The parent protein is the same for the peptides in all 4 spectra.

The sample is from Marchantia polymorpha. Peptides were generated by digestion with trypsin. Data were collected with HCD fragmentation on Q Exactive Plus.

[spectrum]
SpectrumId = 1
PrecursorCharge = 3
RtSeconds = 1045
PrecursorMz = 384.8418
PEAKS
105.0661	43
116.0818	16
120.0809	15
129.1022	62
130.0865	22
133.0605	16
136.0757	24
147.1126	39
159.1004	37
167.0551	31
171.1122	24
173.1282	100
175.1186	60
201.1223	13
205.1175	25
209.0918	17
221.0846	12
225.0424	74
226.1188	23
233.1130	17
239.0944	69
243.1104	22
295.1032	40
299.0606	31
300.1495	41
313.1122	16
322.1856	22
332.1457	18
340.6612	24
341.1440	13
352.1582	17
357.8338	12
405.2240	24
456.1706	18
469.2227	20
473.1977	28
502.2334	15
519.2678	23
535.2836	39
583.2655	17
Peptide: DKDNPNM(ox)FR
Confidence: 0.99
Runners-up: nothing close
Matched peaks: 120.0809 [F immonium] | 175.1186 [y1] | 226.1188 [b2-H2O] | 322.1856 [y2] | 332.1457 [y5-NH3 2+] | 340.6612 [y5 2+] | 341.1440 [b3-H2O] | 405.2240 [y3-CH4SO] | 456.1706 [b4-NH3] | 469.2227 [y3] | 473.1977 [b4] | 519.2678 [y4-CH4SO] | 583.2655 [y4]

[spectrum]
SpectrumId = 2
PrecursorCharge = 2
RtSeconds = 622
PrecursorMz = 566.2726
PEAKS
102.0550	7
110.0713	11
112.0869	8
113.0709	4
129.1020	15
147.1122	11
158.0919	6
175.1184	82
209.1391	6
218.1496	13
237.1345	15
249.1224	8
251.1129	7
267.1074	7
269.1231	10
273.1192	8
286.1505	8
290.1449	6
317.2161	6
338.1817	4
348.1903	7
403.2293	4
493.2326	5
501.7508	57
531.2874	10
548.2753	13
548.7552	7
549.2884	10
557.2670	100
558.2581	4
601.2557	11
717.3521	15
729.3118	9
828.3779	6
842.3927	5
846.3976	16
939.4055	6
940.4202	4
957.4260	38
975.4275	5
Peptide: EREGEQIDR
Confidence: 0.99
Runners-up: nothing close
Matched peaks: 102.0550 [a1] | 112.0869 [R-NH3 immonium] | 158.0919 [y1-NH3] | 175.1184 [y1] | 269.1231 [b2-NH3] | 273.1192 [y2-NH3] | 286.1505 [b2] | 290.1449 [y2] | 403.2293 [y3] | 493.2326 [y8-NH3 2+] | 501.7508 [y8 2+] | 531.2874 [y4] | 557.2670 [precursor-H2O 2+] | 601.2557 [b5] | 717.3521 [y6] | 729.3118 [b6] | 828.3779 [y7-H2O] | 842.3927 [b7] | 846.3976 [y7] | 957.4260 [b8]

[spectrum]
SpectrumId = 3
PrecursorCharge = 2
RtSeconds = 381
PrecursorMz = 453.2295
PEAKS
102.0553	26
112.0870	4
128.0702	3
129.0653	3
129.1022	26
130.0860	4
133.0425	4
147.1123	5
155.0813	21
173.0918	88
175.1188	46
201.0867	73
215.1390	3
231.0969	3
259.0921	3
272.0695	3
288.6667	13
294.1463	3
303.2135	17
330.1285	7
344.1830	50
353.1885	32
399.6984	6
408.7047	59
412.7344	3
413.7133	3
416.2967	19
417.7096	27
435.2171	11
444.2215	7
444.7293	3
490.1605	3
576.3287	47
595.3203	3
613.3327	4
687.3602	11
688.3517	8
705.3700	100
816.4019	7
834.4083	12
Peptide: AEEC(cam)LKR
Confidence: 0.99
Runners-up: nothing close
Matched peaks: 102.0553 [E immonium] | 112.0870 [R-NH3 immonium] | 133.0425 [C(cam) immonium] | 173.0918 [a2] | 175.1188 [y1] | 201.0867 [b2] | 231.0969 [EE-CO internal] | 259.0921 [EE internal] | 288.6667 [y4 2+] | 303.2135 [y2] | 330.1285 [b3] | 344.1830 [y5-H2O 2+] | 353.1885 [y5 2+] | 408.7047 [y6-H2O 2+] | 416.2967 [y3] | 417.7096 [y6 2+] | 444.2215 [precursor-H2O 2+] | 490.1605 [b4] | 576.3287 [y4] | 687.3602 [y5-H2O] | 705.3700 [y5] | 816.4019 [y6-H2O] | 834.4083 [y6]

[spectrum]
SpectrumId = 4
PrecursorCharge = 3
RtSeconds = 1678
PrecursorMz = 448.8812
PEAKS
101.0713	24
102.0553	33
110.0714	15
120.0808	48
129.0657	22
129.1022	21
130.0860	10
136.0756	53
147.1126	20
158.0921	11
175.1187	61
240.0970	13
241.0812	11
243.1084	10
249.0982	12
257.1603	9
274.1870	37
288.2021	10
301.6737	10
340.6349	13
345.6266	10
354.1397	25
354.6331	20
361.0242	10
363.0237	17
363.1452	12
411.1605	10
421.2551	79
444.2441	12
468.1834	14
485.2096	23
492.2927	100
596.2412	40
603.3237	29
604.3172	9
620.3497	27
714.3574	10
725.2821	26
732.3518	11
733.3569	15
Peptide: DTHGGQEQAFVR
Confidence: 0.99
Runners-up: nothing close
Matched peaks: 101.0713 [Q immonium] | 102.0553 [E immonium] | 110.0714 [H immonium] | 120.0808 [F immonium] | 158.0921 [y1-NH3] | 175.1187 [y1] | 243.1084 [GGQ internal] | 257.1603 [y2-NH3] | 274.1870 [y2] | 354.1397 [b3] | 354.6331 [b7-NH3 2+] | 363.1452 [b7 2+] | 411.1605 [b4] | 421.2551 [y3] | 468.1834 [b5] | 492.2927 [y4] | 596.2412 [b6] | 603.3237 [y5-NH3] | 620.3497 [y5] | 725.2821 [b7]

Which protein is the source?
Cullin-1 (AXG93_2167s1120, A0A176W563).

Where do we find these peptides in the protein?
EREGEQIDR (279-287), AEECLKR (344-350), DTHGGQEQAFVR (425-436), DKDNPNMFR (823-831).

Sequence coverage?
Coverage 4% (37/834 residues).